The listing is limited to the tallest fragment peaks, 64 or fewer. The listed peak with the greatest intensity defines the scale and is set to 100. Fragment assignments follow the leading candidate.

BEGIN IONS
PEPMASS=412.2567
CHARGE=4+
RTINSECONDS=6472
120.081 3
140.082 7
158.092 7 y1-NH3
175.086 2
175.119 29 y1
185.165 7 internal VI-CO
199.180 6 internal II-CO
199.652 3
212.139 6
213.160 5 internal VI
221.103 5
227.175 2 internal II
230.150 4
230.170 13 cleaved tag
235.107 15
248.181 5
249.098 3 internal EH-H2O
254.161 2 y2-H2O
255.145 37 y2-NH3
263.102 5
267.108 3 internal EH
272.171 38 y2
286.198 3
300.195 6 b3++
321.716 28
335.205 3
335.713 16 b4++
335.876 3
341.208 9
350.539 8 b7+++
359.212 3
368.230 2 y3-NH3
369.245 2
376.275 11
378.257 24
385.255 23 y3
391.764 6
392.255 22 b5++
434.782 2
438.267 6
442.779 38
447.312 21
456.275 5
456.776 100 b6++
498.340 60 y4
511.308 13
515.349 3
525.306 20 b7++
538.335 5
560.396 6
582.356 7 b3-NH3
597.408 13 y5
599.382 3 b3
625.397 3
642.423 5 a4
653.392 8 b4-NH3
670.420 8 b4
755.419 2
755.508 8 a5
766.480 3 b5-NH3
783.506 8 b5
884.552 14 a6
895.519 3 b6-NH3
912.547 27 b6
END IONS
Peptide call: [+229.1629]-RVNAIEHVIIPR
Confidence in the match: 99%
Modified residues: a TMT 6/10/11-plex tag on the N-terminus
Precursor neutral mass: 1644.998 Da
Order not shown by the fragments: R1-N3

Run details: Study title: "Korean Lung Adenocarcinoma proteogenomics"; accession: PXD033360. The sample is from Homo sapiens. Conditions of this sample: material: lung tissue; clinical group: never-smoker lung adenocarcinoma without EGFR or ALK alteration; extract: tryptic peptides, high-pH reversed-phase fraction, global proteome; fraction: 4. The peptides come from proteins digested with trypsin. The peptide ions were fragmented by HCD; the mass spectrometer was Q Exactive.